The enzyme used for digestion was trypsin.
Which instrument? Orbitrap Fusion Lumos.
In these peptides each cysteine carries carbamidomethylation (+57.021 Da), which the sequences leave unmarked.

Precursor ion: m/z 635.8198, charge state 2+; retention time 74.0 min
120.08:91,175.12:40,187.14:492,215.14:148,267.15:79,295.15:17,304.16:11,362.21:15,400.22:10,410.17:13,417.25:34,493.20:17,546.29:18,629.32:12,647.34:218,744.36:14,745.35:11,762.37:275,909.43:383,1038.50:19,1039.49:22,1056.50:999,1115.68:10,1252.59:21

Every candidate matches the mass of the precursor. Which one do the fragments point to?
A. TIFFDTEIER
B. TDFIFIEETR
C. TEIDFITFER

Candidate A: TIFFDTEIER.

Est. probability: 0.99
Identified fragments: 120.08 (imm F), 175.12 (y1), 187.14 (a2), 215.14 (b2), 267.15 (internal FF-CO), 295.15 (internal FF), 304.16 (y2), 362.21 (b3), 400.22 (y3-NH3), 410.17 (internal FFD), 417.25 (y3), 546.29 (y4), 629.32 (y5-H2O), 647.34 (y5), 744.36 (y6-H2O), 762.37 (y6), 909.43 (y7), 1038.50 (y8-H2O), 1056.50 (y8)